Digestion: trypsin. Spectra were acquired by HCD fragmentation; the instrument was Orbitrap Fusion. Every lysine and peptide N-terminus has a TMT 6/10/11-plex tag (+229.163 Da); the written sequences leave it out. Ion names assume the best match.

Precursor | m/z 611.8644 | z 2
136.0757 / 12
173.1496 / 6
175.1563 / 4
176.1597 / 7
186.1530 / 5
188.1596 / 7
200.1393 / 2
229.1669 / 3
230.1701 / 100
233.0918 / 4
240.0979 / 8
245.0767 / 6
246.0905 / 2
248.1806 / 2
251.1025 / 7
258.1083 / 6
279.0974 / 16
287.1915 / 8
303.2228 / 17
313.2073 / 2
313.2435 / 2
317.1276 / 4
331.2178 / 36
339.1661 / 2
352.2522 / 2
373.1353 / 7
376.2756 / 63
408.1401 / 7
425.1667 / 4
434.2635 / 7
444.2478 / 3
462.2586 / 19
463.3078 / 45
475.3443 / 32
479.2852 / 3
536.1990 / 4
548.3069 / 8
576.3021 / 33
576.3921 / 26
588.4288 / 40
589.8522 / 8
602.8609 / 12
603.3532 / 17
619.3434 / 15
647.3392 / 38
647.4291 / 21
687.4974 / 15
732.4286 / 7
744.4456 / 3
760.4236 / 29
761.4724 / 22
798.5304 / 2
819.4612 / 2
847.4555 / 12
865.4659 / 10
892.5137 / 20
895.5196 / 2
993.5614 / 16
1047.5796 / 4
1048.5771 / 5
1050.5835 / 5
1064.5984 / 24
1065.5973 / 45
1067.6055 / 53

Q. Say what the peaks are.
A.
| m/z | ion |
|---|---|
| 376.28 | y(1) +K |
| 463.31 | y(2) +S |
| 576.39 | y(3) +L |
| 647.43 | y(4) +A |
| 761.47 | y(5) +N |
| 892.51 | y(6) +M |
| 331.22 | b(1) +T |
| 462.26 | b(2) +M |
| 576.30 | b(3) +N |
| 647.34 | b(4) +A |
| 760.42 | b(5) +L |
| 847.46 | b(6) +S |
| 744.45 | y(5)-NH3 |
| 444.25 | b(2)-H2O |
| 303.22 | a(1) |
| 434.26 | a(2) |
| 548.31 | a(3) |
| 619.34 | a(4) |
| 732.43 | a(5) |
| 819.46 | a(6) |
| 602.86 | prec-H2O++ |
| 603.35 | prec-NH3++ |
| 246.09 | int MN |
| 317.13 | int MNA |
| 230.17 | cleaved tag |

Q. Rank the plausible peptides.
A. TMNALSK - firm

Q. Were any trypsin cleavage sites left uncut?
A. No missed sites.

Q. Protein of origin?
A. cAMP-dependent protein kinase type I regulatory subunit (Pka-R1, P16905), residues 119 to 125 (not unique: other genes encoding it, 1).